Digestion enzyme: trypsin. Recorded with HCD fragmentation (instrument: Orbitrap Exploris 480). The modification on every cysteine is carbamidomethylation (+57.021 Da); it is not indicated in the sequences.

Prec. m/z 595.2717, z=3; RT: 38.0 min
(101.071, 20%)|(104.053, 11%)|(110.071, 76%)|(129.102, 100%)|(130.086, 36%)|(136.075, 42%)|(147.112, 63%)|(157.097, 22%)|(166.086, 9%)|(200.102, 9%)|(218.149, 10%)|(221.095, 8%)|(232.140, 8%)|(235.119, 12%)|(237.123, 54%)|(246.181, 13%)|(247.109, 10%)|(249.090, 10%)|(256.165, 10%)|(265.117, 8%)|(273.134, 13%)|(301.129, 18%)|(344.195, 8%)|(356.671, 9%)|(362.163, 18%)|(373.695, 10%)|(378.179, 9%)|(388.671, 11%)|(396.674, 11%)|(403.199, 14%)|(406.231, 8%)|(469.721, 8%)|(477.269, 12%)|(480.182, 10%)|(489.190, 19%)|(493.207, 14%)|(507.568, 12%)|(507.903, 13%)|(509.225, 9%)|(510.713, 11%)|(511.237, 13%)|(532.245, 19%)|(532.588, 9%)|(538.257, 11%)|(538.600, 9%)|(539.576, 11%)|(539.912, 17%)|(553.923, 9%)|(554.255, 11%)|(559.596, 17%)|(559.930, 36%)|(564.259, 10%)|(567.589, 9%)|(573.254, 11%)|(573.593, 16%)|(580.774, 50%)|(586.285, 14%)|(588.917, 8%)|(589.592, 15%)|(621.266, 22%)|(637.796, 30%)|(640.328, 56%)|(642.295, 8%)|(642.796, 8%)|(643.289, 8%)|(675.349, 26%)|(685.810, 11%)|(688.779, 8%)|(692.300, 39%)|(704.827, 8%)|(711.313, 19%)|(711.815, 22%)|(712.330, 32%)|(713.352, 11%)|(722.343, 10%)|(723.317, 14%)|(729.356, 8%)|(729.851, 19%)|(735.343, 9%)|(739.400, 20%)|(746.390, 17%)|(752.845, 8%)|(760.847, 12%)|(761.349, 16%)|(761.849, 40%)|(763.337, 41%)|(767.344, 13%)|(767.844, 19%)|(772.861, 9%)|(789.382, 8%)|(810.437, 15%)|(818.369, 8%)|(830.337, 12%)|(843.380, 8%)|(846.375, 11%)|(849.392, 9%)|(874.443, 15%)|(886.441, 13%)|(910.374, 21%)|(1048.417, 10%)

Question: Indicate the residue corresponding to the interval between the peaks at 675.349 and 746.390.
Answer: The distance between the peaks is 71.041, which fits the residue mass of alanine (A), 71.037.

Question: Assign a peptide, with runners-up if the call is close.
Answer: KNTPYAAQM(+15.99)AAQDCAK
Chance of being right: 0.99
Other possibilities: none close

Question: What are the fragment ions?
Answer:
y1 +K 147.112
y2 +A 218.149
y3 +C 378.179
y4 +D 493.207
y4^2 247.109
y5 +Q 621.266
y6 +A 692.300
y7 +A 763.337
y8 +M(+15.99) 910.374
b3 +KNT 344.195
b6 +PYA 675.349
b7 +A 746.390
b7^2 373.695
b8 +Q 874.443
b9^2 +M(+15.99) 511.237
y1-H2O 129.102
y1-NH3 130.086
y8-CH4SO 846.375
y9-H2O^2 510.713
y13-H2O^2 711.815
b7-NH3 729.356
b12-NH3^2 637.796
prec-NH3^3 589.592
internal PYAA 403.199
Q immonium 101.071
M immonium 104.053
Y immonium 136.075

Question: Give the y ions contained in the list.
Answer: y1, y2, y3, y4, y5, y6, y7 and y8.

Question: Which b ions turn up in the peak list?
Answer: b3, b6, b7, b8 and b9.

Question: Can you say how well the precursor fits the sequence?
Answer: Error in ppm: -5.4 (calculated m/z 595.2749).